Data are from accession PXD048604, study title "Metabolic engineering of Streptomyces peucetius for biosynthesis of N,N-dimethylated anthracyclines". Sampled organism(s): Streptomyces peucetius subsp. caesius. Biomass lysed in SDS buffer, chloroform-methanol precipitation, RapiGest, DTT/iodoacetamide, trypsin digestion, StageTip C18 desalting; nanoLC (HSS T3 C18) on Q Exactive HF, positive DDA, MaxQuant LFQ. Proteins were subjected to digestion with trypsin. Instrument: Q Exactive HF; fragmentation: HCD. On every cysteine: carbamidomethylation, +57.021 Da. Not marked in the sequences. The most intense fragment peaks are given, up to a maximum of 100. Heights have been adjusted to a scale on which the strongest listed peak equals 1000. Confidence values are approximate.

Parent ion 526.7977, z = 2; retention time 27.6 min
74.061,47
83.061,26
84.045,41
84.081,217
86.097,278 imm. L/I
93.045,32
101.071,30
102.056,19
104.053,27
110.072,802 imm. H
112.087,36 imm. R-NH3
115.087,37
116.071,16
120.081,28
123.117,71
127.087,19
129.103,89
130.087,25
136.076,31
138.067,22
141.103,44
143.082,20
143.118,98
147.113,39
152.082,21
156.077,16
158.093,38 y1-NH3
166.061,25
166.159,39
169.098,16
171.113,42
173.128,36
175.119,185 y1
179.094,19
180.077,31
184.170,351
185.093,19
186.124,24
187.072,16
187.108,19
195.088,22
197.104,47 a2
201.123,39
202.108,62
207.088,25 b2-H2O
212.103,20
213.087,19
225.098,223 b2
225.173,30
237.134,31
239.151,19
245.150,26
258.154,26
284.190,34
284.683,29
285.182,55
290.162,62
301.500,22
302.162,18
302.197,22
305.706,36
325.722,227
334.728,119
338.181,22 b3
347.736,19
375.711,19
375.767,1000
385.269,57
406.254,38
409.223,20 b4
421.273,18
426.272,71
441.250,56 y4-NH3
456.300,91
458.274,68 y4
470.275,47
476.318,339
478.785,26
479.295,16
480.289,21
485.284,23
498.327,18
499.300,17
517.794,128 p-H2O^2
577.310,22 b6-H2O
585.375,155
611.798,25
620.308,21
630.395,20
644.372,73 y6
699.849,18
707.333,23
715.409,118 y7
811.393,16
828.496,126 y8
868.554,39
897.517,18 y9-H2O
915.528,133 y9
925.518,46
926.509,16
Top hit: HSLASVPSVR
Certainty: 99%
Elemental formula: C45H77N15O14
Calculated mass: 1051.5774 Da
Error: +3.2 ppm
Intensity explained: 34%
Cleavages seen: 6 of 9
Neutral mass: 1051.581 Da
Residues whose order the peaks leave open: S5-V6, P7-V9